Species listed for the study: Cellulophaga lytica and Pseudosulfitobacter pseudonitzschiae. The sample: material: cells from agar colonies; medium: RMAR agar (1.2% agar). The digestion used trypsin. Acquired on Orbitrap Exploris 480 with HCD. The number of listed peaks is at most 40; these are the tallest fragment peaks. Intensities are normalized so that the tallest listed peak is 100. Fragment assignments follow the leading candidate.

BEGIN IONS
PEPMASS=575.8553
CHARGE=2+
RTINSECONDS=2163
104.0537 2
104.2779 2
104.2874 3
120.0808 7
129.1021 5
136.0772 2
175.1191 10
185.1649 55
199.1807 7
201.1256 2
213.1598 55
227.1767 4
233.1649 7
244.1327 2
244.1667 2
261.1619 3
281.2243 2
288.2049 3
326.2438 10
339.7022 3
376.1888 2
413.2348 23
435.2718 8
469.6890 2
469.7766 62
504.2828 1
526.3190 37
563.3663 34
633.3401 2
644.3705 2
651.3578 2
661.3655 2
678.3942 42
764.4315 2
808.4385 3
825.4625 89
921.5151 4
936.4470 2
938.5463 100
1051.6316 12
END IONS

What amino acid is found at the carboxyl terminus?
Arginine (R).

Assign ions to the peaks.
938.55 -> y7, 825.46 -> y6, 469.78 -> y7++, 213.16 -> b2, 185.16 -> a2, 678.39 -> y5, 526.32 -> y8++, 563.37 -> y4, 413.23 -> y6++, 1051.63 -> y8, 175.12 -> y1, 326.24 -> b3, 435.27 -> y3, 120.08 -> immonium F, 199.18 -> int LL-CO, 233.16 -> int LF-CO, 921.52 -> y7-NH3, 227.18 -> int LL, 339.70 -> y5++, 808.44 -> y6-NH3, 288.20 -> y2, 261.16 -> int LF, 376.19 -> int LFD, 661.37 -> y5-NH3, 504.28 -> int LFDK

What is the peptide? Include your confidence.
- VLLFDKFIR | 99%

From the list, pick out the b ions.
b2 and b3.